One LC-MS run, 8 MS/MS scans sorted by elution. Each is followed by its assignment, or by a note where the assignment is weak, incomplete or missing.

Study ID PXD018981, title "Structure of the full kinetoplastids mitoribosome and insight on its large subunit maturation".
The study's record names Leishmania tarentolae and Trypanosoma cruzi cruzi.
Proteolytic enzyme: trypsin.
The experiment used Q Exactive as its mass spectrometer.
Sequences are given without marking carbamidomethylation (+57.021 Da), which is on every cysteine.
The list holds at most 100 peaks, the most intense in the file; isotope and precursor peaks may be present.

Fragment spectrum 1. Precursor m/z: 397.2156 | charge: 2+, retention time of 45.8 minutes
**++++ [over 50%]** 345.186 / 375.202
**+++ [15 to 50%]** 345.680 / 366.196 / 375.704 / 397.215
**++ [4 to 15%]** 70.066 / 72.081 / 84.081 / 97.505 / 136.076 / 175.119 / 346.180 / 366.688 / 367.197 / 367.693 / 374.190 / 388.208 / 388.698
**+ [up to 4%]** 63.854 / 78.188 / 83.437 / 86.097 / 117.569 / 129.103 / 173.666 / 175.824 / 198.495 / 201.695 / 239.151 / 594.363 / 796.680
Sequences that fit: unidentified

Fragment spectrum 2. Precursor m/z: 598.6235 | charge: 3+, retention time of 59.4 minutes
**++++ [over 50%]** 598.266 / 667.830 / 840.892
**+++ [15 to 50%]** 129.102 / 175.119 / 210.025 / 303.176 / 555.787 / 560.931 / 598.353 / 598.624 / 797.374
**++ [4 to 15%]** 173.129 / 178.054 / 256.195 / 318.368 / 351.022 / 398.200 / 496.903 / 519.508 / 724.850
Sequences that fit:
* ISSGDHSPYRYVEQR (prob. 0.90)
Peak assignments: 173.129: a2; 175.119: y1; 303.176: y2; 555.787: y8²⁺; 560.931: y14³⁺; 598.624: precursor³⁺; 667.830: y10²⁺; 797.374: y13²⁺; 840.892: y14²⁺

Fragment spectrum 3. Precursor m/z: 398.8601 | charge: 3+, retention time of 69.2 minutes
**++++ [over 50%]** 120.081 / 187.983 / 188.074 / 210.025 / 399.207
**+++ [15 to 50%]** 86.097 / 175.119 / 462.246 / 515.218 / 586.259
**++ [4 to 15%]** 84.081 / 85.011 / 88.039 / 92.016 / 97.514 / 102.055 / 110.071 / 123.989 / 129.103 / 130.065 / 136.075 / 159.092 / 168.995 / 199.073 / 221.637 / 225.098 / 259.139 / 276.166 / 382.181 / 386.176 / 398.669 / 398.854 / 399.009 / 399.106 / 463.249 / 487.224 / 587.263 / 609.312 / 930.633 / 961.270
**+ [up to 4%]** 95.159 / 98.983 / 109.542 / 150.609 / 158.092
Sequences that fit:
* NRDEAFWTR (prob. 0.99)
Peak assignments: 88.039: Imm-D; 102.055: Imm-E; 120.081: Imm-F; 158.092: y1-NH3; 159.092: Imm-W; 175.119: y1; 259.139: y2-NH3; 276.166: y2; 386.176: b3; 462.246: y3; 463.249: y3 iso1; 487.224: a4; 515.218: b4; 586.259: b5; 587.263: b5 iso1; 609.312: y4

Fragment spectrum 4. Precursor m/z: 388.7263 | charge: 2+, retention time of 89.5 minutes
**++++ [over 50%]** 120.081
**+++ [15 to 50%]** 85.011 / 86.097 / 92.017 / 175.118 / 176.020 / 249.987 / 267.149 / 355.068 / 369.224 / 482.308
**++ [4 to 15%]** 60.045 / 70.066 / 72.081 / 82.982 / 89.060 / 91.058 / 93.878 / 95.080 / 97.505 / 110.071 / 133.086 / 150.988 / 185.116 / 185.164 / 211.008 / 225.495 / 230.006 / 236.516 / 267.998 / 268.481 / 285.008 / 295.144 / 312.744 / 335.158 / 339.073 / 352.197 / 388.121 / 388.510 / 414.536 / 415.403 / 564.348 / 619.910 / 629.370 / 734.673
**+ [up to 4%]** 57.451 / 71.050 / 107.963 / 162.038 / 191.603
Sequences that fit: no reliable match

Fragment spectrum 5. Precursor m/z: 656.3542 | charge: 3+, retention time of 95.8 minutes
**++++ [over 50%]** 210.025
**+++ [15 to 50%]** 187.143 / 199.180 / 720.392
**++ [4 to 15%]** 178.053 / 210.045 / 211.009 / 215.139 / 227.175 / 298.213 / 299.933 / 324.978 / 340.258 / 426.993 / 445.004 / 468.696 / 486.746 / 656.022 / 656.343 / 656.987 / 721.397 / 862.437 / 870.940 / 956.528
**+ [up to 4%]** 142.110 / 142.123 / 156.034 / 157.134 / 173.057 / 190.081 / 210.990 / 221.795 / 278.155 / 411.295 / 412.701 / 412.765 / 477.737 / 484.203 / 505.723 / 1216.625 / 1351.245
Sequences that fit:
* LLLAIQETKEHELGTTGN (prob. 0.60)
Peak assignments: 173.057: y2-NH3; 190.081: y2; 199.180: a2; 227.175: b2; 340.258: b3; 411.295: b4; 870.940: y16²⁺

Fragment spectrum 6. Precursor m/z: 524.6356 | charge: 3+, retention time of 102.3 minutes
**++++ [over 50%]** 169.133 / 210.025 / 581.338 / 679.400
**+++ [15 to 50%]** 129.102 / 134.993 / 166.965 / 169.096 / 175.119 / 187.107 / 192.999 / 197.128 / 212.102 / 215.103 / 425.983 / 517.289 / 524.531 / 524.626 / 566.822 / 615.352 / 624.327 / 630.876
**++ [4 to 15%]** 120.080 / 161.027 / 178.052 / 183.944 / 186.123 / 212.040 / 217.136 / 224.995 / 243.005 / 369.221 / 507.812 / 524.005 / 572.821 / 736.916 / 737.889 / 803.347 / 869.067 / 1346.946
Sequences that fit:
* VDPVFLEALRREK (prob. 0.90)
Peak assignments: 120.080: Imm-F; 129.102: y1-H2O; 187.107: a2; 215.103: b2; 507.812: y8²⁺; 572.821: y9-NH3²⁺; 581.338: y9²⁺; 630.876: y10²⁺; 679.400: y11²⁺; 736.916: y12²⁺

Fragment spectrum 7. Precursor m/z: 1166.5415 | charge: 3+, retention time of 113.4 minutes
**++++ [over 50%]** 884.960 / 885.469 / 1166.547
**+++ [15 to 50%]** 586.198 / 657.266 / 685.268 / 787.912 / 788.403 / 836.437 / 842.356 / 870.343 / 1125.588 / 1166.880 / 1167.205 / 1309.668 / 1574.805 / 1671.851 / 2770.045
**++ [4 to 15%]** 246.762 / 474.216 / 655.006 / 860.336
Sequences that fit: not identified

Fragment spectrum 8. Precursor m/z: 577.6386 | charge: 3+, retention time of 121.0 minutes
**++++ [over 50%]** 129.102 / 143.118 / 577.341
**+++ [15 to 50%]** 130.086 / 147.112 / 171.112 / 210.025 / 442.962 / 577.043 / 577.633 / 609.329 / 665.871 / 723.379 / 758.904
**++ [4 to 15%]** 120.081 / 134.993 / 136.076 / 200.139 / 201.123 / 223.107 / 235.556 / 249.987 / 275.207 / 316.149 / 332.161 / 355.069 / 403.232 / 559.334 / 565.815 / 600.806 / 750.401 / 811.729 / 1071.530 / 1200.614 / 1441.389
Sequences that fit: none found